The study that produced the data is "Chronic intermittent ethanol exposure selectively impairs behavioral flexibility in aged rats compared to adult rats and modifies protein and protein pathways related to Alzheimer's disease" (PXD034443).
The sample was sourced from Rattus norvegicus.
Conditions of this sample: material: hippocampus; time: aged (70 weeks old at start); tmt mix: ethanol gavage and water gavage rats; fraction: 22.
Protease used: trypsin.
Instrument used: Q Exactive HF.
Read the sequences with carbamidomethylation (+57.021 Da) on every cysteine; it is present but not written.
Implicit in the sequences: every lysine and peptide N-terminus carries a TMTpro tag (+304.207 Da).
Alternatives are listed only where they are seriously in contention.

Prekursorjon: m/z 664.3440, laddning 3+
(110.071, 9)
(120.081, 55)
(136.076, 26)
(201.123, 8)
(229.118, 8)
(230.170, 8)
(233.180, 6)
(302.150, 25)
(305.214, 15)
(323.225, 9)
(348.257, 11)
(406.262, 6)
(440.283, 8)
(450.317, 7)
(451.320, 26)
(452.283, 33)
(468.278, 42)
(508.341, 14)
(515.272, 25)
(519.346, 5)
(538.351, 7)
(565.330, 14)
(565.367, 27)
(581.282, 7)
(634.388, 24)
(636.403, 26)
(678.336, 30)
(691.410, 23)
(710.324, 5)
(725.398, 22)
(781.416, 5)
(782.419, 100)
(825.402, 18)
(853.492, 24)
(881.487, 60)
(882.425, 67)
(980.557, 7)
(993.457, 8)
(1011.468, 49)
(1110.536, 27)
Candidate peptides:
- FLCGVVEGFYGRPW | very high, 99%
Mods: only the fixed ones
Formula: C89[13C]7H136N20[15N]2O22S
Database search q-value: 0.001
Protein match: Protein O-GlcNAcase (Oga, Q8VIJ5)
Protein positions: 60-73
Precursor neutral mass: 1990.010 Da
Order not shown by the fragments: G11-R12, P13-W14
Marked peaks:
(110.071, 9) "?"
(120.081, 55) "immonium F"
(136.076, 26) "immonium Y"
(201.123, 8) "int(VE-CO)"
(229.118, 8) "int(VE)"
(230.170, 8) "?"
(233.180, 6) "?"
(302.150, 25) "y2"
(305.214, 15) "whole tag"
(323.225, 9) "?"
(348.257, 11) "?"
(406.262, 6) "?"
(440.283, 8) "?"
(450.317, 7) "?"
(451.320, 26) "?"
(452.283, 33) "b1"
(468.278, 42) "?"
(508.341, 14) "?"
(515.272, 25) "y4"
(519.346, 5) "?"
(538.351, 7) "?"
(565.330, 14) "?"
(565.367, 27) "b2"
(581.282, 7) "?"
(634.388, 24) "?"
(636.403, 26) "?"
(678.336, 30) "y5"
(691.410, 23) "?"
(710.324, 5) "?"
(725.398, 22) "b3"
(781.416, 5) "?"
(782.419, 100) "b4"
(825.402, 18) "y6"
(853.492, 24) "a5"
(881.487, 60) "b5"
(882.425, 67) "y7"
(980.557, 7) "b6"
(993.457, 8) "y8-H2O"
(1011.468, 49) "y8"
(1110.536, 27) "y9"